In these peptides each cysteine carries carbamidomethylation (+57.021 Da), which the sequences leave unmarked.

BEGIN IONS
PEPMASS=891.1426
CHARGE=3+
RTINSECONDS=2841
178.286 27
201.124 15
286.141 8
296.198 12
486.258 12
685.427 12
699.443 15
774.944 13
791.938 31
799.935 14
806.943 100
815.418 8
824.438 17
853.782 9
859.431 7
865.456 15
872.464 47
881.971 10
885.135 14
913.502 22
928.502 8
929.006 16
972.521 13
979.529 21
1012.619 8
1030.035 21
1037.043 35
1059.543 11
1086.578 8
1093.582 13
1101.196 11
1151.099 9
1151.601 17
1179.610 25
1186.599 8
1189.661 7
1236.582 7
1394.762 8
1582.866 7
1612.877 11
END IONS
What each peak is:
- 685.427: y7
- 1012.619: y10 +NAK(+14.02)
- 1612.877: y15
- 806.943: y15++
- 872.464: y16++ +M
- 929.006: y17++ +L
- 979.529: y18++ +T
- 1037.043: y19++ +D
- 1093.582: y20++ +L
- 1151.099: y21++ +D
- 1179.610: y22++ +G
- 824.438: y23+++ +L
- 201.124: b2 +LS
- 486.258: b5 +LGD
- 815.418: b8 +LDT
- 928.502: b9 +L
- 1059.543: b10 +M
- 774.944: y15-CH4SO++
- 296.198: b3-H2O
- 885.135: precursor-H2O+++
- 286.141: internal-LGD
- 1151.601: y21++ 13C
Sequence: LSLGDLDTLMPQDM(+15.99)INAK(+14.02)PISAAVK (prob. 25%); alternatively anything else (prob. 75%)
Observed mass: 2670.406 Da

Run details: Sample species: Escherichia coli. Protein digestion was performed with trypsin. For these measurements the instrument was Orbitrap Fusion Lumos and fragmentation was done by HCD.